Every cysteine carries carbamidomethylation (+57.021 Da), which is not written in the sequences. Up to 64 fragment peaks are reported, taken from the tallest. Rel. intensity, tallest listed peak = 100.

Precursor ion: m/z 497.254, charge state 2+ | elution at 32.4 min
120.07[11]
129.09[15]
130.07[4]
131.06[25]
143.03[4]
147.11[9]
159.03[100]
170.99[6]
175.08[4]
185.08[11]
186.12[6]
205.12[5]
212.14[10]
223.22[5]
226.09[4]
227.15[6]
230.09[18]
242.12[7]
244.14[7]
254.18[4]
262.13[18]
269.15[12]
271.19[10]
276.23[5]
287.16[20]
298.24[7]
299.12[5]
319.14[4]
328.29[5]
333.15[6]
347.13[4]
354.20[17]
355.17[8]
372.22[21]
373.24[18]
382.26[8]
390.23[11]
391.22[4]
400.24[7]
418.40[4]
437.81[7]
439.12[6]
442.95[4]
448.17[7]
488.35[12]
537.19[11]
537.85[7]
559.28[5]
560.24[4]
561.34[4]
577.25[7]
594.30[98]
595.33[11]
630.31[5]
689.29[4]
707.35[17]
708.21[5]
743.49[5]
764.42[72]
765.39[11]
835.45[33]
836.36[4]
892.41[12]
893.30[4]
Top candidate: TGAGLGFQDK - very high
Calculated monoisotopic mass: 992.4927 Da | Explained intensity: 75% | Cleavages seen: 9 of 9 | From protein: TonB-dependent receptor (N4G62_12820, A0ABU5LSJ4) | Residues: 478-487 | Observed mass: 992.493 Da
Assigned peaks: 159.03 [b2]; 594.30 [y5]; 764.42 [y7]; 835.45 [y8]; 131.06 [a2]; 372.22 [y3-H2O or a5]; 287.16 [b4]; 262.13 [y2]; 230.09 [b3]; 354.20 [y6^2+]; 707.35 [y6]; 129.09 [y1-H2O]; 892.41 [y9]; 488.35 [p-H2O^2+]; 269.15 [b4-H2O]; 390.23 [y3]; 120.07 [Imm-F]; 595.33 [y5 isotope]; 765.39 [y7 isotope]; 537.19 [y4]; 212.14 [b3-H2O]; 147.11 [y1]; 382.26 [b5-H2O]; 400.24 [b5]; 577.25 [y5-NH3]; 244.14 [y2-H2O]; 708.21 [y6 isotope]; 836.36 [y8 isotope]; 893.30 [y9 isotope]; 689.29 [y6-H2O]

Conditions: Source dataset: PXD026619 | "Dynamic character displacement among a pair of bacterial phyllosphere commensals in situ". Organisms in this study: Rhizobium sp. Leaf68 and Sphingomonas sp. Leaf257. Enzymatic digestion was performed using trypsin. For these measurements the instrument was Orbitrap Fusion and fragmentation was done by HCD. Fragments were measured at unit resolution, so match them within 0.5 m/z.